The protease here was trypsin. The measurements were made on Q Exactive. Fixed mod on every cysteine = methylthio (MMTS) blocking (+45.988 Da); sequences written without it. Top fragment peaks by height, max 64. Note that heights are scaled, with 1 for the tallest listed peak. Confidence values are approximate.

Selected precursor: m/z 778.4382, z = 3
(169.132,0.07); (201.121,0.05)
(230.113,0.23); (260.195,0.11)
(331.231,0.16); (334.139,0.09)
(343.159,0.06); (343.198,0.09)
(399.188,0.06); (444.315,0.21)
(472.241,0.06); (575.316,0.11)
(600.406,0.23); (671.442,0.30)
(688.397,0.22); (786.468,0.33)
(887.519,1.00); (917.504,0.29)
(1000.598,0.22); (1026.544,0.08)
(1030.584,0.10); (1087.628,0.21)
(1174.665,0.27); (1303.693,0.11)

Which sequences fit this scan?
IKDAFITQLESSITDAGVLALK, probability 0.99

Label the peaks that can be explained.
[(201.121, "int SI"), (230.113, "int TQ"), (260.195, "y2"), (331.231, "y3"), (334.139, "int DAF"), (343.159, "int DAGV"), (343.198, "int ITQ"), (444.315, "y4"), (472.241, "int TQLE"), (575.316, "b5"), (600.406, "y6"), (671.442, "y7"), (688.397, "b6"), (786.468, "y8"), (887.519, "y9"), (917.504, "b8"), (1000.598, "y10"), (1030.584, "b9"), (1087.628, "y11"), (1174.665, "y12"), (1303.693, "y13")]

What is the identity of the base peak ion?
m/z 887.519 is identified as y9, representing the last 9 residues (TDAGVLALK), charge 1+.

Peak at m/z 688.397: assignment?
Ion: b6. m/z: 688.397. Corresponds to the first 6 residues (IKDAFI), charge 1+.